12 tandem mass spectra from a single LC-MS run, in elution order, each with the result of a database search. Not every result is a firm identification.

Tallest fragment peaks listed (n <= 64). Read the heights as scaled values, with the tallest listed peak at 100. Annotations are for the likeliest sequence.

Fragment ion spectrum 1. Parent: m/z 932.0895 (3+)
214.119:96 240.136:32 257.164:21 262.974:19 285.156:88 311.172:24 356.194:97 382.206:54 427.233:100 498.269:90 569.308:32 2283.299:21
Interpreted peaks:
| m/z | ion |
|---|---|
| 214.119 | b3 +AAA |
| 285.156 | b4 +A |
| 356.194 | b5 +A |
| 427.233 | b6 +A |
| 498.269 | b7 +A |
| 569.308 | b8 +A |
| 257.164 | a4 |
Peptide: AAAAAAAAAGGGGGGGGGGGSQGSGGWC(+57.02)RPHGGGK
Assignment confidence: tentative

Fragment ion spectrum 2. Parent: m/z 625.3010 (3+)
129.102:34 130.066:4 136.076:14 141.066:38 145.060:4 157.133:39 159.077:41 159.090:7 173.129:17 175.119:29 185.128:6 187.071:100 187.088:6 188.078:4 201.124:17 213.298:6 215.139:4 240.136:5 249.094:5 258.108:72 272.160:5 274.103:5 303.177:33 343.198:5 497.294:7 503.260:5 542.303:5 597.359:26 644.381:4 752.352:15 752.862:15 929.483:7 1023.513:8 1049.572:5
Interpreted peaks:
| m/z | ion |
|---|---|
| 175.119 | y1 +R |
| 303.177 | y2 +Q |
| 503.260 | y4 +AE |
| 752.352 | y13²⁺ |
| 187.071 | b2 +GE |
| 258.108 | b3 +A |
| 159.077 | a2 |
| 145.060 | internal SG |
| 157.133 | internal AI-CO |
| 173.129 | internal IS-CO |
| 185.128 | internal AI |
| 201.124 | internal IS |
| 272.160 | internal AIS |
| 274.103 | internal SGE |
Peptide: GEAISGEEAERLEAEQR
Assignment confidence: good
Elemental formula: C75H124N24O32 | Matched intensity: 65%

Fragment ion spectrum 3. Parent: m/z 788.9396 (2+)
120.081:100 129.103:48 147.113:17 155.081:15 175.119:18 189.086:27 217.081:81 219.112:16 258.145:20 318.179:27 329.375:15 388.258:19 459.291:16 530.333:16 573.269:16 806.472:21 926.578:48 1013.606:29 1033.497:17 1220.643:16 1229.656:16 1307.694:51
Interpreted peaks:
| m/z | ion |
|---|---|
| 147.113 | y1 +K |
| 388.258 | y3 +IQ |
| 459.291 | y4 +A |
| 806.472 | y7 +AIY |
| 1220.643 | y12 |
| 1307.694 | y13 +S |
| 258.145 | y2-NH3 |
| 129.103 | a2 |
Peptide: VGISGSGNVAIYAIQK
Assignment confidence: good
Elemental formula: C70H117N19O22 | Matched intensity: 32%

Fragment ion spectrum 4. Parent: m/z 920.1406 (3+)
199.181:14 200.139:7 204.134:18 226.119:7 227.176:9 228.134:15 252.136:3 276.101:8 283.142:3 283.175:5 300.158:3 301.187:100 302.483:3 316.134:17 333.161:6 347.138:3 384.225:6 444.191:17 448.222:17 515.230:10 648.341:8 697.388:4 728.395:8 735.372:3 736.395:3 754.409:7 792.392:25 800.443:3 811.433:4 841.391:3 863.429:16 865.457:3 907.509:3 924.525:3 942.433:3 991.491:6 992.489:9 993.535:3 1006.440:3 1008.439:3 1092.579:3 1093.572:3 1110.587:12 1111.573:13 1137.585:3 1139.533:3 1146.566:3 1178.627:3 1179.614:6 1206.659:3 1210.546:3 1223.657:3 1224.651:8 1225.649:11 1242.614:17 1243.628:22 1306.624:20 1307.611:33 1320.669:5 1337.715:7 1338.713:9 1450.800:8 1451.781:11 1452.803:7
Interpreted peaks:
| m/z | ion |
|---|---|
| 204.134 | y2 +GK |
| 301.187 | y3 +P |
| 448.222 | y4 +M(+15.99) |
| 648.341 | y6 +SI |
| 735.372 | y7 +S |
| 792.392 | y8 +G |
| 863.429 | y9 +A |
| 991.491 | y10 +Q |
| 227.176 | b2 +LL |
| 283.175 | y3-H2O |
| 384.225 | y4-CH4SO |
| 728.395 | y8-CH4SO |
| 199.181 | a2 |
| 283.142 | internal GPQ |
| 300.158 | internal GEI |
Peptide: LLASGPQAGFGEINLPAMQAGSSIM(+15.99)PGK
Assignment confidence: good
Elemental formula: C120H196N32O38S2 | Matched intensity: 40%

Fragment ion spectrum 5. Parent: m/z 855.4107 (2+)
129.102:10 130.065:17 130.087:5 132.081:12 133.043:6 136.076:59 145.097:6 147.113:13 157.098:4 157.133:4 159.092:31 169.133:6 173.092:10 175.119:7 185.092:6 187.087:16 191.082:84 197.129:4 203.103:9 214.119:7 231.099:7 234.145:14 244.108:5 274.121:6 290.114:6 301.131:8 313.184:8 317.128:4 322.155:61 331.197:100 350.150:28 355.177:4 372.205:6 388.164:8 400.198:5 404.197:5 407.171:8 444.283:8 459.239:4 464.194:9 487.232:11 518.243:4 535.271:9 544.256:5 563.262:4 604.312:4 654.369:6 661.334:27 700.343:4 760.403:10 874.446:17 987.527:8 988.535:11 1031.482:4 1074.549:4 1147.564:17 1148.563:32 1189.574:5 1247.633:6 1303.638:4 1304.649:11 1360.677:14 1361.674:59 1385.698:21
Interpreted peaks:
| m/z | ion |
|---|---|
| 147.113 | y1 +K |
| 234.145 | y2 +S |
| 331.197 | y3 +P |
| 444.283 | y4 +I |
| 604.312 | y5 +C(+57.02) |
| 661.334 | y6 +G |
| 760.403 | y7 +V |
| 874.446 | y8 +N |
| 987.527 | y9 +L |
| 1147.564 | y10 +C(+57.02) |
| 1303.638 | y12 +GV |
| 1360.677 | y13 +G |
| 350.150 | b2 +YW |
| 407.171 | b3 +G |
| 464.194 | b4 +G |
| 563.262 | b5 +V |
| 129.102 | y1-H2O |
| 130.087 | y1-NH3 |
| 313.184 | y3-H2O |
| 1031.482 | b9-H2O |
| 322.155 | a2 |
| 157.098 | internal GV |
| 185.092 | internal PS |
| 214.119 | internal NV |
| 244.108 | internal WG |
| 274.121 | internal C(+57.02)L |
| 301.131 | internal WGG |
| 317.128 | internal GVC(+57.02) |
| 388.164 | internal C(+57.02)LN |
| 400.198 | internal WGGV |
| 487.232 | internal VC(+57.02)LN |
| 133.043 | imm(C(cam)) |
| 136.076 | imm(Y) |
| 159.092 | imm(W) |
Peptide: YWGGVC(+57.02)LNVGC(+57.02)IPSK
Assignment confidence: firm
Elemental formula: C76H116N20O21S2 | Matched intensity: 58%
Probably co-isolated: TETDSLGSM(+15.99)EIPVDAYWGIHTAR/3 at m/z 855.74, with y1 175.119, b2 231.099, y6 654.369, y9 1074.549, y10 1189.574, y12 1385.698

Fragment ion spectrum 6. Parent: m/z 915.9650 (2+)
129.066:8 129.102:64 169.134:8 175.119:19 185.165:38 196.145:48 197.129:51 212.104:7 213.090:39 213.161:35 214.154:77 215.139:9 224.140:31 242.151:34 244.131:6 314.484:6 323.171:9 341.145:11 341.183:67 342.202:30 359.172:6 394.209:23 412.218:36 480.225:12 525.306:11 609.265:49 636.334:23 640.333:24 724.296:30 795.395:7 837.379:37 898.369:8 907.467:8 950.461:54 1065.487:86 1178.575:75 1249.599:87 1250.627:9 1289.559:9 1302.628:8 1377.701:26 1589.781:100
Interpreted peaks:
| m/z | ion |
|---|---|
| 175.119 | y1 +R |
| 480.225 | y4 +SMS |
| 609.265 | y5 +E |
| 724.296 | y6 +D |
| 837.379 | y7 +I |
| 950.461 | y8 +L |
| 1065.487 | y9 +D |
| 1178.575 | y10 +I |
| 1249.599 | y11 +A |
| 1377.701 | y12 +K |
| 1589.781 | y14 +PD |
| 795.395 | y14²⁺ |
| 242.151 | b2 +QL |
| 224.140 | b2-H2O |
| 636.334 | b6-NH3 |
| 214.154 | a2 |
| 244.131 | internal DK |
| 341.183 | internal PDK |
| 342.202 | internal IDL |
| 412.218 | internal PDKA |
| 525.306 | internal PDKAI |
| 640.333 | internal PDKAID |
Peptide: QLPDKAIDLIDESMSR
Assignment confidence: firm
Elemental formula: C77H131N21O28S | Matched intensity: 69%

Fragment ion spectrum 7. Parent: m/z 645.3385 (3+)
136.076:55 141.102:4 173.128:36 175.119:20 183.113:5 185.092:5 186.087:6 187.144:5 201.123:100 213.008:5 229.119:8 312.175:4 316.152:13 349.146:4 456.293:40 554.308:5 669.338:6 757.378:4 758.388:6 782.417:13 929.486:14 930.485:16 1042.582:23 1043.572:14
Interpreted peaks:
| m/z | ion |
|---|---|
| 175.119 | y1 +R |
| 312.175 | y2 +H |
| 554.308 | y4 +EI |
| 669.338 | y5 +D |
| 782.417 | y6 +L |
| 929.486 | y7 +F |
| 1042.582 | y8 +L |
| 229.119 | b2 +DL |
| 201.123 | a2 |
| 186.087 | internal GQ |
| 136.076 | imm(Y) |
| 930.485 | y7 isotope |
Peptide: DLYGQTTILFLDEIHR
Assignment confidence: firm
Elemental formula: C88H136N22O27 | Matched intensity: 66%

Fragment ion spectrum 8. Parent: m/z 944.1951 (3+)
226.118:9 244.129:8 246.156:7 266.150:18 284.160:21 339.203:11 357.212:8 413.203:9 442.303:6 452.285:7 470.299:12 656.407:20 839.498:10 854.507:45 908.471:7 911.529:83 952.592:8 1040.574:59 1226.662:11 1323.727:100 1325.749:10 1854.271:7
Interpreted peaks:
| m/z | ion |
|---|---|
| 246.156 | y2 +AR |
| 656.407 | y6 |
| 854.507 | y8 +PT |
| 911.529 | y9 +G |
| 1040.574 | y10 +E |
| 1226.662 | y12 +SV |
| 1323.727 | y13 +P |
| 244.129 | b3 +AAT |
| 357.212 | b4 +L |
| 470.299 | b5 +L |
| 839.498 | b8 +LQQ |
| 952.592 | b9 +I |
| 226.118 | b3-H2O |
| 339.203 | b4-H2O |
| 452.285 | b5-H2O |
| 442.303 | a5 |
| 266.150 | internal PSV-H2O |
| 284.160 | internal PSV |
| 413.203 | internal PSVE |
Peptide: AATLLLQQIEAGANLPSVEGPTPVLTAR
Assignment confidence: good
Elemental formula: C125H212N34O40 | Matched intensity: 95%

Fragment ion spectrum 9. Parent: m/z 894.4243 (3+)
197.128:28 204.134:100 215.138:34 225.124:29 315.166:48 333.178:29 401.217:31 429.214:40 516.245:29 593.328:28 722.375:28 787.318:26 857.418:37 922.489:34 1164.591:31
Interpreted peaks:
| m/z | ion |
|---|---|
| 204.134 | y2 +GK |
| 333.178 | y3 +E |
| 593.328 | y5 +FL |
| 722.375 | y6 +E |
| 922.489 | y8 +SL |
| 1164.591 | y12 |
| 225.124 | b2 +(-17.03)-QL |
| 429.214 | b4 +GF |
| 516.245 | b5 +S |
| 315.166 | y3-H2O |
| 197.128 | a2 |
| 401.217 | a4 |
Peptide: (-17.03)-QLGFSDDEFGHISTGGGASLEFLEGK
Assignment confidence: good
Elemental formula: C119H173N29O42 | Matched intensity: 82%

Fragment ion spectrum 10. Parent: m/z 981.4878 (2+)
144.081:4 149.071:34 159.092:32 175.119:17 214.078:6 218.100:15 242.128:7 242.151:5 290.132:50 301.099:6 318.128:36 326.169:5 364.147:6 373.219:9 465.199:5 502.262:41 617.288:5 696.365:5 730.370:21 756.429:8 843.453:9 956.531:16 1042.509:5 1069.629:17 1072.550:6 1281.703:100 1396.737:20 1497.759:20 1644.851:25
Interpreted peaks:
| m/z | ion |
|---|---|
| 175.119 | y1 +R |
| 373.219 | y3 +PT |
| 502.262 | y4 +E |
| 617.288 | y5 +D |
| 730.370 | y6 +L |
| 843.453 | y7 +I |
| 956.531 | y8 +L |
| 1069.629 | y9 +L |
| 1281.703 | y11 +PD |
| 1396.737 | y12 +D |
| 1497.759 | y13 +T |
| 1644.851 | y14 +F |
| 318.128 | b2 +WM |
| 465.199 | b3 +F |
| 290.132 | a2 |
| 326.169 | internal PDL |
| 159.092 | imm(W) |
Peptide: WMFTDPDLLILDEPTR
Assignment confidence: firm
Elemental formula: C90H136N20O27S | Matched intensity: 80%

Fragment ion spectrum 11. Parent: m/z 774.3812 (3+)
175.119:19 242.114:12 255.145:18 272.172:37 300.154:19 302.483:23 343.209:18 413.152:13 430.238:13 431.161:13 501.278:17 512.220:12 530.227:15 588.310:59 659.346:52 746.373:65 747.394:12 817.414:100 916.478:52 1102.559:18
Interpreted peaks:
| m/z | ion |
|---|---|
| 175.119 | y1 +R |
| 272.172 | y2 +P |
| 343.209 | y3 +A |
| 430.238 | y4 +S |
| 501.278 | y5 +A |
| 588.310 | y6 +S |
| 659.346 | y7 +A |
| 746.373 | y8 +S |
| 817.414 | y9 +A |
| 916.478 | y10 +V |
| 1102.559 | y12 +DA |
| 255.145 | y2-NH3 |
| 431.161 | b4-H2O |
| 530.227 | b5-H2O |
| 300.154 | internal DAL |
Peptide: ESMTVDALTSALDAVASASASAPR
Assignment confidence: good
Elemental formula: C95H161N27O38S | Matched intensity: 88%

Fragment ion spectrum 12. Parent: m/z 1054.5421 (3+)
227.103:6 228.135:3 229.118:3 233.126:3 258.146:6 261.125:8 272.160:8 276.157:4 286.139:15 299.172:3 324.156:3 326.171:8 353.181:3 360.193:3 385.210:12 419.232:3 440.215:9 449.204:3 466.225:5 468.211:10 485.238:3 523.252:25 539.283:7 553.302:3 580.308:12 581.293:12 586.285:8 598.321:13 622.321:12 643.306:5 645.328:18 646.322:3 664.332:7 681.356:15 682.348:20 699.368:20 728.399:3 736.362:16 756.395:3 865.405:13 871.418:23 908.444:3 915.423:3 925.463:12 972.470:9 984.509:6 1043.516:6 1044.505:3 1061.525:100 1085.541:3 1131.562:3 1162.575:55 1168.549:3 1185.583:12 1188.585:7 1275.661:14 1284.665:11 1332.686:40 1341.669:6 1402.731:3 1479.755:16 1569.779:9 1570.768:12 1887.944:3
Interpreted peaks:
| m/z | ion |
|---|---|
| 728.399 | y6 |
| 622.321 | y11²⁺ |
| 1162.575 | y21²⁺ |
| 228.135 | b4²⁺ |
| 756.395 | b15²⁺ |
| 1479.755 | b27²⁺ |
| 539.283 | b5-NH3 |
Peptide: RNAITGKPEGTNGSQFFITTDPTPWLQGK
Assignment confidence: tentative

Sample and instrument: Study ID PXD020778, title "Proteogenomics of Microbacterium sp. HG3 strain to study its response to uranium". Sample source (organism): Microbacterium sp. Sample conditions: strain: HG3. The proteins underwent trypsin digestion. Instrument: Q Exactive HF.